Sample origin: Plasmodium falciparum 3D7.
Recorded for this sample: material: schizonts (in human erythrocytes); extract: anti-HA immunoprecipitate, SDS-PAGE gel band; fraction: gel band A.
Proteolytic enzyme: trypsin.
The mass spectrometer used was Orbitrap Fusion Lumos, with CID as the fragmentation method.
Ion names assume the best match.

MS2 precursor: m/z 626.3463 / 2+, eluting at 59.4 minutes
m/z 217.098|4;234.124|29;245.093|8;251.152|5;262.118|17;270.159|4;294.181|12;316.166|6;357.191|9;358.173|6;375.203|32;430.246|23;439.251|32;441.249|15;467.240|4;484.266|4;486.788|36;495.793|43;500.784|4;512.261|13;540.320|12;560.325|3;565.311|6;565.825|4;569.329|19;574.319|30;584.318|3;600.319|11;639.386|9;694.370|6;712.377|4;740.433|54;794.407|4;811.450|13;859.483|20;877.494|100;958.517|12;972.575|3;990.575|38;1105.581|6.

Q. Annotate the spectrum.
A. 294.181 is y2, 441.249 is y3, 540.320 is y4, 639.386 is y5, 740.433 is y6, 877.494 is y7, 439.251 is y7++, 990.575 is y8, 495.793 is y8++, 569.329 is y9++, 262.118 is b2, 375.203 is b3, 512.261 is b4, 712.377 is b6, 811.450 is b7, 958.517 is b8, 1105.581 is b9, 859.483 is y7-H2O, 430.246 is y7-H2O++, 972.575 is y8-H2O, 486.788 is y8-H2O++, 560.325 is y9-H2O++, 245.093 is b2-NH3, 357.191 is b3-H2O, 358.173 is b3-NH3, 694.370 is b6-H2O, 234.124 is a2, 484.266 is a4, 251.152 is internal IH

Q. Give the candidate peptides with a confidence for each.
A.
1) NFIHTVVFFK, 0.99

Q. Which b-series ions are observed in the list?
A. b2, b3, b4, b6, b7, b8 and b9.

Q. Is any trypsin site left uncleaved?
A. No site was missed.

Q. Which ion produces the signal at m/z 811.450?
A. The ion b7 gives the peak at m/z 811.450; it corresponds to the first 7 residues (NFIHTVV), charge 1+.

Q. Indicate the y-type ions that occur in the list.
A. y2, y3, y4, y5, y6, y7, y8 and y9.